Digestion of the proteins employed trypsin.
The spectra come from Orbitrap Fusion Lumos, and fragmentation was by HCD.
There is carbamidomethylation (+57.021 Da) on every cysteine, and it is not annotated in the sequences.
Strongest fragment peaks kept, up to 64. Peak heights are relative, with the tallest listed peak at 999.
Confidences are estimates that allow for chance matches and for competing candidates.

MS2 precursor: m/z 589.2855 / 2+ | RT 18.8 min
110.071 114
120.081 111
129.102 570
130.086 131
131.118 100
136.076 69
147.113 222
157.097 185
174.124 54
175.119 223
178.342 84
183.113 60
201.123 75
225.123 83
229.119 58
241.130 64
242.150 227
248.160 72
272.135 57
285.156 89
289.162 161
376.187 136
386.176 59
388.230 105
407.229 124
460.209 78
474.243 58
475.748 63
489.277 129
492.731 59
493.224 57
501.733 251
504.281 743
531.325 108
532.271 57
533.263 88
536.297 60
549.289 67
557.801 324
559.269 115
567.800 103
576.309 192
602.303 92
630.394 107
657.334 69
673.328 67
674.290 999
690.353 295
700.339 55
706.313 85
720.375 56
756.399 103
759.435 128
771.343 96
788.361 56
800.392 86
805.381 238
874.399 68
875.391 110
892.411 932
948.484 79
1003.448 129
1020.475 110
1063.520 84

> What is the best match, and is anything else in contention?
TRWDDPPYK
Posterior probability: 98%
Could also be: none in contention

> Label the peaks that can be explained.
674.290: b5 | 504.281: y4 | 129.102: y1-H2O | 147.113: y1 | 130.086: y1-NH3 | 407.229: y3 | 559.269: b4 | 771.343: b6 | 136.076: immonium Y | 241.130: b2-NH3 | 386.176: b6^2

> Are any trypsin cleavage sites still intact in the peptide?
Count: 1. Location: after R2.

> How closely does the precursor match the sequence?
That is an error of +0.1 ppm, since the calculated m/z is 589.2855.